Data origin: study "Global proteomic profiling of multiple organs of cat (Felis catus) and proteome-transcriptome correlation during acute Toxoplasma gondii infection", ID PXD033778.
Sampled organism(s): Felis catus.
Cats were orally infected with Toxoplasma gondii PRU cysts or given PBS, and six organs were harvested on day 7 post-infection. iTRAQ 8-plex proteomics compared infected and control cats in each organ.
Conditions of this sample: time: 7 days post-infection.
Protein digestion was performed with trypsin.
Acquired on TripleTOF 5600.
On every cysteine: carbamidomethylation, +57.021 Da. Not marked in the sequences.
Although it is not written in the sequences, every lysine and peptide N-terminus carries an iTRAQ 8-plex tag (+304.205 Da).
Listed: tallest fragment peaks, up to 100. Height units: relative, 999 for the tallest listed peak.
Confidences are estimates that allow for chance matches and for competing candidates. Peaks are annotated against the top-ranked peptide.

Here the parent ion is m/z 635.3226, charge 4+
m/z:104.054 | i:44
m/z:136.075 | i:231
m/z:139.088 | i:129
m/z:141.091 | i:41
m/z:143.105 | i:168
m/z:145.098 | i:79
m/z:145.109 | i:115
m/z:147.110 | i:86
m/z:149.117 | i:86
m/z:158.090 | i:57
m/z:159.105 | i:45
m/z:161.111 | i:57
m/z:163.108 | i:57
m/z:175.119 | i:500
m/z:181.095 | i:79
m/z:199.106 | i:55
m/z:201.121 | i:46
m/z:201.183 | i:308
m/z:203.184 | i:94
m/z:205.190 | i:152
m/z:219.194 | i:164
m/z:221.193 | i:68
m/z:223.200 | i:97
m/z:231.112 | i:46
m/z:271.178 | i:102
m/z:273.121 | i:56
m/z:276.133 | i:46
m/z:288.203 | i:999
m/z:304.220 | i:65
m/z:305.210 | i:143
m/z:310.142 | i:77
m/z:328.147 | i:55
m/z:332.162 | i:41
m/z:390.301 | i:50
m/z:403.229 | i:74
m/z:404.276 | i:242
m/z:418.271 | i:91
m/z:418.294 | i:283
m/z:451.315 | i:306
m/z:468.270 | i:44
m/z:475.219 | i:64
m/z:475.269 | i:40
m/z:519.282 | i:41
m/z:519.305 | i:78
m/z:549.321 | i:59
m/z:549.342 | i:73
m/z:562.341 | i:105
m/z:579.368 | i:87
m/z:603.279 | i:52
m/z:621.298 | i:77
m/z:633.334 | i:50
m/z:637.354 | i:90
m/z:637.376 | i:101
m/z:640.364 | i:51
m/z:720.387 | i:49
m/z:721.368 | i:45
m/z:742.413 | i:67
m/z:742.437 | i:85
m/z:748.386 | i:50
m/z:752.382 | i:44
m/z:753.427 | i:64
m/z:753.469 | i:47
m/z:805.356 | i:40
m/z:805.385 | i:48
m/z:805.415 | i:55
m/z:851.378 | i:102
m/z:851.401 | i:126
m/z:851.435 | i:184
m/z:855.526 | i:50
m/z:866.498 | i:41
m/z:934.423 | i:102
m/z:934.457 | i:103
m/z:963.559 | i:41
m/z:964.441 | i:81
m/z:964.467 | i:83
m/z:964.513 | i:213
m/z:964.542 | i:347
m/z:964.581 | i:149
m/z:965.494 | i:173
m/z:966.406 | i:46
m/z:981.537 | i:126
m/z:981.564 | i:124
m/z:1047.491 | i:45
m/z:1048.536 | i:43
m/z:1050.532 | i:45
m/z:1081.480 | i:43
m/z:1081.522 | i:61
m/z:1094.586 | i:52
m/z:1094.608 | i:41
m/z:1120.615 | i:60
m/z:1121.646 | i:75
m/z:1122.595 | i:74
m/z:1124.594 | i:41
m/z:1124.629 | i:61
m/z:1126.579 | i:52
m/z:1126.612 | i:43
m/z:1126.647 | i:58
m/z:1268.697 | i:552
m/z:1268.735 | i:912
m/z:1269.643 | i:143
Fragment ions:
mz,ion
451.315,y1
404.276,b1
136.075,imm(Y)
305.210,intact tag
1269.643,p(2+)
562.341,y2-17
934.457,b6
579.368,y2
742.437,y3
1081.522,b7
748.386,b4
855.526,y4
720.387,y9-18(2+)
805.385,b5
Assignment: VNDDGEFPTEFQIYQK
How sure: high
Chemical formula: C101[13C]14H172N26[15N]2O36
Matched intensity: 15%
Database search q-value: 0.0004
Neutral mass: 2537.261 Da
Order not fixed by the main ion series: N2-D4, P8-Q12